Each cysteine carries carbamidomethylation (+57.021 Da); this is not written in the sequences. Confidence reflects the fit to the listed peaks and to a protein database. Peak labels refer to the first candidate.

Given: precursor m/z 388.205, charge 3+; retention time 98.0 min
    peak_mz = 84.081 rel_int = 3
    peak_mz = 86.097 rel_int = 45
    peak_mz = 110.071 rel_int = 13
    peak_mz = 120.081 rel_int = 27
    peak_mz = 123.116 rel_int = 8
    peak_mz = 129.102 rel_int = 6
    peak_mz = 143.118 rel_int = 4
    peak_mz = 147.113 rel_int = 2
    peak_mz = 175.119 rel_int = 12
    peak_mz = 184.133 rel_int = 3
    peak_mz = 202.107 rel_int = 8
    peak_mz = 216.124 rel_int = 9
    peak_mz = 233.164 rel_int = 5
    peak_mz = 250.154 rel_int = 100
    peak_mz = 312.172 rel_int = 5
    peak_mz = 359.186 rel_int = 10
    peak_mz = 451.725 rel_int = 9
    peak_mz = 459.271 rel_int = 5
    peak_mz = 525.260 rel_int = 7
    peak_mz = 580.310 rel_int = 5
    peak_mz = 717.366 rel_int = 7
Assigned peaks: 175.119: y1+, 580.310: y4+, 717.366: y5+, 359.186: y5++, 451.725: y7++, 525.260: y8++, 233.164: a2+, 86.097: imm. L/I, 110.071: imm. H, 120.081: imm. F
Likeliest peptide: LFGQHELYR
Confidence: 0.99
Modifications: none; Elemental formula: C54H79N15O14; Theoretical neutral mass: 1161.5931 Da; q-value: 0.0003; Protein: cyclic-guanylate-specific phosphodiesterase (PP_0218, Q88RB5); Protein positions: 481-489; Taxon: Pseudomonas putida

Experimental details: Sample organism: Pseudomonas putida KT2440. Sample conditions: strain: PaW85 (KT2440 isogenic); material: whole cells; genotype: truA deletion; medium: M9 glucose + casamino acids; time: mid-log phase. Digest: trypsin. Spectra from LTQ Orbitrap XL.